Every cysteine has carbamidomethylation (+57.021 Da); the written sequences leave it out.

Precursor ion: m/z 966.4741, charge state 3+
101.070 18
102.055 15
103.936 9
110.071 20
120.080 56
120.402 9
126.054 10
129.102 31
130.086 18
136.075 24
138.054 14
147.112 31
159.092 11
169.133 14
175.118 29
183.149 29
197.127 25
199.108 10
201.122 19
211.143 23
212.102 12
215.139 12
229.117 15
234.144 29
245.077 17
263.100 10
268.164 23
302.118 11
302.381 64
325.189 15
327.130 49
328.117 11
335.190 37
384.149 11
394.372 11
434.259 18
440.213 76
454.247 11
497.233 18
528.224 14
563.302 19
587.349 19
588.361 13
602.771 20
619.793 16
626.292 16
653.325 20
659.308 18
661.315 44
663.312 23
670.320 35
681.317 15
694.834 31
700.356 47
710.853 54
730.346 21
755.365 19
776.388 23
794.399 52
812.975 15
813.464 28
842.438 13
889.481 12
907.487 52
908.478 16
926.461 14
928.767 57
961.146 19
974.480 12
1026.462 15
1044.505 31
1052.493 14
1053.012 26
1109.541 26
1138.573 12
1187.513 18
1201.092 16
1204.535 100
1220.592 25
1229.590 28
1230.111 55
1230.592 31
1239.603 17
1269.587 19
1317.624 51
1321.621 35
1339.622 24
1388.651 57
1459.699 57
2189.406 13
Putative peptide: PLGGN[+0.9840]GPSILSDETVAAICCALHEVTSK [50%] / LPGGN[+0.9840]GPSILSDETVAAICCALHEVTSK [20%] / other [30%]
Measured neutral mass: 2896.400 Da
Fragment annotation (top candidate):
imm(E) 102.055
imm(H) 110.071
y1-18 129.102
y1-17 130.086
y1 147.112
y3-18(2+) 159.092
a2 183.149
internal SI 201.122
b2 211.143
internal EV 229.117
y2 234.144
internal DE 245.077
b3 268.164
b4 325.189
internal GN[+0.9840]GP 327.130
y3 335.190
y4 434.259
b5 440.213
b6 497.233
y5 563.302
y10(2+) 602.771
a8 653.325
y11(2+) 659.308
b8-18 663.312
b8 681.317
y12(2+) 694.834
y6 700.356
y13(2+) 730.346
b9-18 776.388
b9 794.399
b10-18 889.481
b10 907.487
b10 M+1 908.478
y9 1044.505
y19(2+) 1052.493
b12 1109.541
y10-17 1187.513
y22(2+) 1201.092
y10 1204.535
b13-18 1220.592
y23(2+) 1229.590
y23(2+) M+1 1230.111
y23(2+) M+2 1230.592
y11 1317.624
b14-18 1321.621
b14 1339.622
y12 1388.651
y13 1459.699

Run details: Species listed for the study: Mus musculus and Rattus norvegicus. Sample details: material: brain membrane fraction; treatment: none (input membranes); method: Q Exactive HF-X, HCD top25. Proteins were digested with trypsin. Fragment ions were generated by HCD.